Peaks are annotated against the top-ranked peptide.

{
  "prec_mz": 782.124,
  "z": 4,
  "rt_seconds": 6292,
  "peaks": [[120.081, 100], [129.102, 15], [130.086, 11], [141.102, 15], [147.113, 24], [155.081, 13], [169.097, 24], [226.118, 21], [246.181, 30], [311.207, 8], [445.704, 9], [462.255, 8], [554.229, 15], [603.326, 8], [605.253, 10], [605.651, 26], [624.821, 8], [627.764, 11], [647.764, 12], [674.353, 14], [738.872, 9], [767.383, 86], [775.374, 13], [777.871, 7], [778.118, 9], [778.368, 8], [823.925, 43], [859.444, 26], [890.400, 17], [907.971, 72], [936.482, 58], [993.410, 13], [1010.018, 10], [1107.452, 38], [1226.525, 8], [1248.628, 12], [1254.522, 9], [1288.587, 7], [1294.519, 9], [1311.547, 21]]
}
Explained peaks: 147.113 -> y(1) | 246.181 -> y(2) | 462.255 -> y(4) | 1248.628 -> y(11) | 624.821 -> y(11) 2+ | 674.353 -> y(12) 2+ | 738.872 -> y(13) 2+ | 767.383 -> y(14) 2+ | 823.925 -> y(15) 2+ | 859.444 -> y(16) 2+ | 907.971 -> y(17) 2+ | 605.651 -> y(17) 3+ | 936.482 -> y(18) 2+ | 1010.018 -> y(19) 2+ | 603.326 -> b(5) | 775.374 -> b(7) | 890.400 -> b(8) | 445.704 -> b(8) 2+ | 993.410 -> b(9) | 1107.452 -> b(10) | 554.229 -> b(10) 2+ | 1254.522 -> b(11) | 627.764 -> b(11) 2+ | 1311.547 -> b(12) | 129.102 -> y(1)-H2O | 130.086 -> y(1)-NH3 | 1294.519 -> b(12)-NH3 | 647.764 -> b(12)-NH3 2+ | 1226.525 -> a(11) | 777.871 -> p-NH3 4+ | 141.102 -> int PA-CO | 155.081 -> int GP | 169.097 -> int PA | 226.118 -> int GPA | 120.081 -> immonium F | 778.118 -> p-NH3 4+ M+1 | 778.368 -> p-NH3 4+ M+2
First choice: FGRELGDDCNFGPALGEVGEAMRELSEVK, 0.99
PTMs: none; Molecular formula: C133H209N37O46S2; Bond coverage: 16 of 28; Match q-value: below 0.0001; From protein: Endophilin-A1 (Sh3gl2, Q62420); Order taken from the database: F1-L5, G6-D7, G19-L25, S26-E27

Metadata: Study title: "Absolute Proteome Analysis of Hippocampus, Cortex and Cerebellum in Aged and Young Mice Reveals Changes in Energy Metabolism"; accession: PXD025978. organism=Mus musculus. Sample conditions: strain: C57BL/10J; extract: SDS lysate, MED FASP LysC and trypsin digest. The enzyme used for digestion was trypsin. Measured on Q Exactive HF (HCD).